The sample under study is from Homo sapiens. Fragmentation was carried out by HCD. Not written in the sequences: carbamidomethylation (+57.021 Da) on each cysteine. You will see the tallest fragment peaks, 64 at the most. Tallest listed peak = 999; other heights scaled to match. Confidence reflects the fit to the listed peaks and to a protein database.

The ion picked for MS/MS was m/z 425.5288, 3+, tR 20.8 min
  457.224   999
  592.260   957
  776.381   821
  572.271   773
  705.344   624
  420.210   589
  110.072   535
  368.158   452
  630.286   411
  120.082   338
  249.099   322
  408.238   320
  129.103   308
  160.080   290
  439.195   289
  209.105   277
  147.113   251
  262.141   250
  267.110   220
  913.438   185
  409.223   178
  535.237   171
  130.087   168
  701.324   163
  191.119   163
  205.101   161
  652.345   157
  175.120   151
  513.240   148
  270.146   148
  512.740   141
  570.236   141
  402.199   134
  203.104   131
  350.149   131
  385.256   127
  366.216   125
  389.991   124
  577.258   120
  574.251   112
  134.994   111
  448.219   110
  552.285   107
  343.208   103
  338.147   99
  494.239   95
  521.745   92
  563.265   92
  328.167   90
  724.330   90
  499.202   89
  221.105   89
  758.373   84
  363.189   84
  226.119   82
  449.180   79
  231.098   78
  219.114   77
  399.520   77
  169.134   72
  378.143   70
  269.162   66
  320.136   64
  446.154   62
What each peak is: y9++ (457.224), y6 (592.260), y8 (776.381), y11++ (572.271), y7 (705.344), y4 (420.210), Imm-H (110.072), int TEH (368.158), int EH-H2O (249.099), y1-H2O (129.103), int TEHA (439.195), int HA (209.105), y1 (147.113), y2 (262.141), int EH (267.110), y9 (913.438), y5 (535.237), y1-NH3 (130.087), a2 (205.101), y10-H2O++ iso1 (513.240), y10-H2O++ (512.740), b5 (570.236), y4-H2O (402.199), int TE-CO (203.104), int TEH-H2O (350.149), y6-H2O (574.251), y9-H2O++ (448.219), int EHA (338.147), y10++ (521.745), y11-H2O++ (563.265), b4 (499.202), y8-H2O (758.373), y3 (363.189), int TE (231.098), int EHA-H2O (320.136)
ID: MTEHALGDGTDK (confident)
Cleavages seen: 11 of 11 | From protein: Protein Smaug homolog 2 (SAMD4B, Q5PRF9) | Location: 679-690 | Protein's organism: Homo sapiens | Precursor neutral mass: 1273.565 Da | Residues the ladder does not order: none